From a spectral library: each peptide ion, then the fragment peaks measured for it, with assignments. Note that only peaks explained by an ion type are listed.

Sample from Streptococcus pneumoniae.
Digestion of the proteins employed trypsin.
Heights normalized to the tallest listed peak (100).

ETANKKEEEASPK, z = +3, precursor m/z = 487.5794
129.102 14 y1-H2O
130.086 4 y1-NH3
185.092 11 internal SP
203.102 7 a2
226.155 7 y2-H2O
244.165 17 y2
331.198 4 y3
392.203 4 b7-H2O²⁺
402.235 8 y4
444.565 7 y12³⁺
456.725 5 b8-H2O²⁺
459.231 6 y8²⁺
481.576 100 p-H2O³⁺
523.280 6 y9²⁺
523.784 6 y9²⁺+i
531.278 11 y5
571.786 4 y10-NH3²⁺
580.300 8 y10²⁺
600.281 9 b11-H2O²⁺
615.820 19 y11²⁺
648.812 4 b12-H2O²⁺
657.831 4 y12-NH3²⁺
660.319 9 y6
666.344 8 y12²⁺
789.360 15 y7
917.455 9 y8
Chance of being right: 99%

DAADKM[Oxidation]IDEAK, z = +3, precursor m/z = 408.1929
129.103 71 y1-H2O
130.087 20 y1-NH3
159.077 100 a2
187.072 32 b2
218.151 39 y2
329.184 41 y3-H2O
347.195 9 y3
451.238 8 y8-CH4SO²⁺
462.222 24 y4
483.236 12 y8²⁺
486.757 15 y9-CH4SO²⁺
518.757 16 y9²⁺
575.306 20 y5
658.346 32 y6-CH4SO
722.343 15 y6
Chance of being right: 99%